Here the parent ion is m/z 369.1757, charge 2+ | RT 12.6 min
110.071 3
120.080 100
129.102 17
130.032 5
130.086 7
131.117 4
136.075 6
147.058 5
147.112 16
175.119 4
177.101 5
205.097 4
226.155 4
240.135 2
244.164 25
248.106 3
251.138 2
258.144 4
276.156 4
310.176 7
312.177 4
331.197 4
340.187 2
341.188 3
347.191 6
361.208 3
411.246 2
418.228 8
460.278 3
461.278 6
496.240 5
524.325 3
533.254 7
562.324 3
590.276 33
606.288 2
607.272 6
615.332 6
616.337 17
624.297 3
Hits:
#1 FGDSSPK - confident
Mods: none
Monoisotopic mass: 736.3392 Da
Precursor mass error: -3.1 ppm
Matched intensity: 65%
Cleavages seen: 6 of 6
Protein match: E3 ubiquitin-protein ligase RNF149 (RNF149, Q8NC42)
Location: 64-70
Protein's organism: Homo sapiens
Order not fixed by the main ion series: none
Assignments: 120.080: imm F | 129.102: y(1)-H2O | 130.086: y(1)-NH3 | 147.112: y(1) | 177.101: a(2) | 205.097: b(2) | 226.155: y(2)-H2O | 244.164: y(2) | 331.197: y(3) | 418.228: y(4) | 533.254: y(5) | 590.276: y(6)

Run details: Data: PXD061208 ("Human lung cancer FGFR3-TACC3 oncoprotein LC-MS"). This sample is of Homo sapiens origin. Digestion enzyme: trypsin. MS/MS on Orbitrap Exploris 480, fragmentation by HCD.